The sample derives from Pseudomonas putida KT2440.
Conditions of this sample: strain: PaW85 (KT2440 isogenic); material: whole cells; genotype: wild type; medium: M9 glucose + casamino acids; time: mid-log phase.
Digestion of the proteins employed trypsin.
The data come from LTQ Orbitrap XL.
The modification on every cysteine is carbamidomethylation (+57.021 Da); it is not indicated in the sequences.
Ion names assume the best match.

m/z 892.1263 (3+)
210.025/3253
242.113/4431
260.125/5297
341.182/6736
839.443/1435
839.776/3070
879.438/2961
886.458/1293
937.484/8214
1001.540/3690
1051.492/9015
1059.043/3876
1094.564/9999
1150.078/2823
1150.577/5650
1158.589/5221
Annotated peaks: 242.113 [b3-H2O]; 260.125 [b3]; 341.182 [b4-H2O]; 886.458 [precursor-NH3³⁺]; 937.484 [y18²⁺]; 1001.540 [y19²⁺]; 1051.492 [y10]; 1059.043 [y20²⁺]; 1094.564 [y21²⁺]; 1150.078 [y22-NH3²⁺]; 1150.577 [y22-NH3²⁺ isotope]; 1158.589 [y22²⁺]
Suggested sequence: SATVQADKPLQALGDKGDAFGQVMAR (prob. 90%)
Elemental formula: C114H188N34O38S | Precursor mass error: +1.0 ppm | Explained intensity: 86% | Backbone bonds with an ion: 7 of 25 | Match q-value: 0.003 | Taxon: Pseudomonas putida | Observed mass: 2673.357 Da